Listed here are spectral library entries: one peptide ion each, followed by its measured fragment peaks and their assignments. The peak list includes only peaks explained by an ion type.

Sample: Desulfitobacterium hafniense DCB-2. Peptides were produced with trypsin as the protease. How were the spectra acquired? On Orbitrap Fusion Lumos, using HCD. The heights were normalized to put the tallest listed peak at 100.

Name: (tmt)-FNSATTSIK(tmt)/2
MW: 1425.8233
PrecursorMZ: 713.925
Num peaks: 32
120.082 3 F immonium
230.171 100 cleaved tag
349.246 16 a1
376.278 32 y1
377.241 21 b1
463.290 8 a2
489.363 11 y2
491.285 19 b2
550.323 12 a3
576.396 14 y3
578.317 15 b3
621.360 9 a4
649.354 18 b4
677.444 12 y4
705.410 4 parent-NH3(2+)
722.409 6 a5
732.392 4 b5-H2O
750.402 13 b5
760.481 2 y5-H2O
778.492 11 y5
823.456 3 a6
833.441 6 b6-H2O
849.530 5 y6
851.451 10 b6
910.489 4 a7
920.472 9 b7-H2O
936.561 5 y7
938.483 14 b7
1023.576 3 a8
1033.557 5 b8-H2O
1050.604 7 y8
1051.564 2 b8
Conf.: firm

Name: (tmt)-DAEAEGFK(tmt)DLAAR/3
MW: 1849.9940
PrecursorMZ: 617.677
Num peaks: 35
102.056 6 E immonium
120.082 9 F immonium
158.094 14 y1-NH3
175.121 58 y1
201.089 6 internal AE
229.132 11 y2-NH3
230.172 49 cleaved tag
246.158 7 y2
300.169 6 y3-NH3
317.196 8 y3
345.201 29 b1
388.243 7 a2
416.238 14 b2
430.281 88 y4
473.297 6 internal K(tmt)D
517.287 9 a3
545.282 41 b3
545.311 7 y5
553.835 19 y8(2+)
554.336 19 y8(2+) 13C
612.009 12 parent-NH3(3+)
653.872 14 y10(2+)
654.374 17 y10(2+) 13C
677.388 14 internal GFK(tmt)D
711.376 80 b9(2+)
711.877 100 b9(2+) 13C
717.368 6 a5
745.364 25 b5
753.917 25 y12(2+)
754.418 41 y12(2+) 13C
767.919 15 b10(2+)
768.420 23 b10(2+) 13C
802.386 16 b6
803.437 14 b11(2+)
949.455 8 b7
Conf.: firm

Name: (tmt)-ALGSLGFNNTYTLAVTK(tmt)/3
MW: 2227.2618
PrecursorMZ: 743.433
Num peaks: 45
120.081 33 F immonium
136.076 24 Y immonium
187.145 8 internal TL-CO
198.088 5 internal NT-H2O
215.140 6 internal TL
216.099 8 internal NT
229.094 6 internal NN
230.171 31 cleaved tag
237.124 9 internal TY-CO
247.109 7 internal TY-H2O
262.120 7 internal FN
265.120 7 internal TY
286.177 6 internal TLA
301.209 12 b1
312.132 8 internal NNT-H2O
319.142 3 internal GFN
330.143 4 internal NNT
376.278 50 y1
414.294 13 b2
471.316 15 b3
477.326 100 y2
530.353 7 a4
540.338 8 b4-H2O
558.348 42 b4
576.395 70 y3
643.438 13 a5
647.433 73 y4
653.423 11 b5-H2O
671.433 47 b5
710.445 5 b6-H2O
728.455 89 b6
760.517 26 y5
847.528 18 a7
861.566 31 y6
875.524 57 b7
961.571 6 a8
989.567 46 b8
1006.610 4 y7-H2O
1024.630 11 y7
1086.585 5 b9-NH3
1103.610 22 b9
1176.664 6 a10
1186.649 9 b10-H2O
1204.659 12 b10
1450.759 6 b12-H2O
Conf.: firm

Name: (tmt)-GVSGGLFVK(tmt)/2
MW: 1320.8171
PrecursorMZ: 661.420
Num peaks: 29
120.081 8 F immonium
202.084 3 internal SGG
230.171 100 cleaved tag
259.198 15 a1
287.193 47 b1
315.168 6 internal SGGL
358.267 39 a2
375.205 3 internal GGLF
376.278 63 y1
386.263 36 b2
445.300 7 a3
473.295 20 b3
475.347 31 y2
530.317 15 b4
559.344 9 a5
587.339 47 b5
622.416 34 y3
652.413 8 parent-H2O(2+)
672.428 43 a6
700.423 62 b6
735.502 8 y4
792.522 8 y5
819.497 25 a7
847.492 70 b7
849.545 20 y6
918.567 11 y7-H2O
936.577 37 y7
946.561 33 b8
1035.645 8 y8
Conf.: firm

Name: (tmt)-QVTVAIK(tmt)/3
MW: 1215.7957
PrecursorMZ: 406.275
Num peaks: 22
173.130 3 internal VT-CO
183.114 1 internal VT-H2O
201.125 2 internal VT
230.172 32 cleaved tag
245.185 1 y2(2+)
330.237 16 y4(2+)
358.232 85 b1
359.252 2 y1-NH3
376.279 100 y1
429.306 12 a2
457.301 52 b2
489.364 45 y2
530.354 7 a3
540.339 44 b3-H2O
558.350 65 b3
560.402 40 y3
629.424 7 a4
639.408 9 b4-H2O
657.419 20 b4
659.471 6 y4
700.462 1 a5
728.456 7 b5
Conf.: firm